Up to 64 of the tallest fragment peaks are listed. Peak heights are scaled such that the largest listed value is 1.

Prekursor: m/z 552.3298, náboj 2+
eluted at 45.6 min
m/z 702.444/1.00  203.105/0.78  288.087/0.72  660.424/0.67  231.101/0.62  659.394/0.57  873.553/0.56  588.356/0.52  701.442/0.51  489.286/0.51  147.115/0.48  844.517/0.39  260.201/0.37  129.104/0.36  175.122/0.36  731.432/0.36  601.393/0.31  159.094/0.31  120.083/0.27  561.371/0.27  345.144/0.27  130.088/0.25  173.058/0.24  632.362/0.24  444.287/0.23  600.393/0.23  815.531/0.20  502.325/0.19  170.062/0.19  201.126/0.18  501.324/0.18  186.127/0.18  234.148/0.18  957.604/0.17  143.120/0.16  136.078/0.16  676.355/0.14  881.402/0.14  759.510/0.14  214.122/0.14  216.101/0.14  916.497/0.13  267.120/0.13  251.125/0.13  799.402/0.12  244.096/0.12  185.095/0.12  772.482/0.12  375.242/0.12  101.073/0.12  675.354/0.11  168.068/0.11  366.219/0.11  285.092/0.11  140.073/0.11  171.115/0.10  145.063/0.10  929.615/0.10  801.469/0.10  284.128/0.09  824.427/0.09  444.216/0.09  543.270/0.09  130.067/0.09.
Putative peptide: TENVVTTVLK - very strong
Mods: none
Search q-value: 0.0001
Residues the ladder does not order: T1-E2, T6-V8
Annotation: 147.12: y1 | 260.20: y2 | 561.37: y5 | 759.51: y7 | 873.55: y8 | 231.10: b2 | 345.14: b3 | 444.22: b4 | 129.10: y1-H2O | 130.09: y1-NH3 | 203.11: a2
Looks chimeric with: M[Oxidation]FDKVDQLAVNSIR (3+, m/z 551.30): 175.12: y1 | 375.24: y3 | 489.29: y4 | 588.36: y5 | 659.39: y6 | 772.48: y7

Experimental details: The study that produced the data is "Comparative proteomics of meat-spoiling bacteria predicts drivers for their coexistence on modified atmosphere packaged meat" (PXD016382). Five meat-spoiling bacteria (Brochothrix thermosphacta and four lactic acid bacteria of the genera Carnobacterium and Leuconostoc) were grown in a meat simulation medium under constant aeration with air, 100% N2, 30% CO2/70% O2 or 30% CO2/70% N2. The study asks how oxygen and carbon dioxide reshape each species' proteome, using label-free quantitative proteomics of exponential-phase cells from triplicate cultures. The sample was digested using trypsin. Instrument and fragmentation method: Q Exactive HF-X, HCD.